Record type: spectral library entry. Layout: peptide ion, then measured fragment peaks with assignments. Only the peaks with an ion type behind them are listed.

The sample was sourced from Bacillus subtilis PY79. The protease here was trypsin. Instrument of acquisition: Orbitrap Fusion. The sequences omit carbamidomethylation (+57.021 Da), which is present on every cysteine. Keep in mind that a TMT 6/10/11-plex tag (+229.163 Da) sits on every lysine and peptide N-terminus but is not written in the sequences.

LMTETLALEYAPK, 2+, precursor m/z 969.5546
473.330: 1000 y(2); 230.171: 845 whole tag; 989.555: 500 b(7); 805.434: 420 b(5); 900.502: 410 b(6)-H2O;
343.255: 342 b(1); 704.387: 342 b(4); 918.518: 331 b(6); 376.277: 286 y(1); 474.296: 231 b(2);
315.260: 206 a(1); 1231.681: 194 b(9); 544.367: 165 y(3); 1102.638: 156 b(8); 787.424: 139 b(5)-H2O;
575.344: 126 b(3); 777.439: 99 a(5); 707.431: 97 y(4); 676.391: 83 a(4); 890.523: 72 a(6);
836.473: 63 y(5); 446.301: 62 a(2); 949.555: 59 y(6); 136.076: 52 immonium Y; 1020.592: 43 y(7)
Confidence: firm